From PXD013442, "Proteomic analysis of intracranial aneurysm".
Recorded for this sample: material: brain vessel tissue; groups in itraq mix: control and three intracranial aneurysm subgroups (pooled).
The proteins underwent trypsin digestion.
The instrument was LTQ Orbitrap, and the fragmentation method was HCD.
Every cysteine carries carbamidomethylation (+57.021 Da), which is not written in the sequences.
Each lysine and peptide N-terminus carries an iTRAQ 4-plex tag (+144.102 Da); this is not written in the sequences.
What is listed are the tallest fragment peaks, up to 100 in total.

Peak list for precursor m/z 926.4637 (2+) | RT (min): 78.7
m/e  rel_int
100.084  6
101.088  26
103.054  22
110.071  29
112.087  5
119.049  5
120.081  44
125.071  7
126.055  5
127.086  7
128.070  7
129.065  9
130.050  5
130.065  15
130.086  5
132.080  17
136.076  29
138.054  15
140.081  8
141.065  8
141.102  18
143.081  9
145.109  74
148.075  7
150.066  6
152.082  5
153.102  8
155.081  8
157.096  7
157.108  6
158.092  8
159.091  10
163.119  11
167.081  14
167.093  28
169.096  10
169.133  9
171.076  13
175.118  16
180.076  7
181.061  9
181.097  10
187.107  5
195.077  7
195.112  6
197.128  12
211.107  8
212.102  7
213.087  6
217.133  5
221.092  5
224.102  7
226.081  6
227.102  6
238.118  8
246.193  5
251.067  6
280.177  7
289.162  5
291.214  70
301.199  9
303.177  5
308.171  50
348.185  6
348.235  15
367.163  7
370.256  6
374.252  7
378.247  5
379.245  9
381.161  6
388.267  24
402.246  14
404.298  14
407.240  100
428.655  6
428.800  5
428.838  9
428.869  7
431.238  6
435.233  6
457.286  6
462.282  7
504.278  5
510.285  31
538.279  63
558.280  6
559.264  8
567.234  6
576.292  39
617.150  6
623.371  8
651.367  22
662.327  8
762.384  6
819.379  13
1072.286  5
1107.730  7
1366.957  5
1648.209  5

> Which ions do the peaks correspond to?
175.118 is y1; 576.292 is y4; 819.379 is y6; 308.171 is b1; 407.240 is b2; 538.279 is b3; 651.367 is b4; 157.108 is y1-H2O; 158.092 is y1-NH3; 558.280 is y4-H2O; 559.264 is y4-NH3; 280.177 is a1; 379.245 is a2; 510.285 is a3; 623.371 is a4; 112.087 is Imm-R-NH3; 136.076 is Imm-Y; 145.109 is tag ion

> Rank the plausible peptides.
YVMLPVADQDQCIR
Probability correct: 0.99

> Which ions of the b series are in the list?
b1, b2, b3 and b4.

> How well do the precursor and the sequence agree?
Referenced to the computed m/z of 926.4643, the error is -0.7 ppm.

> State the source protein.
Haptoglobin (HP, P00738), residues 298 to 311.

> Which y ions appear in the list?
y1, y4 and y6.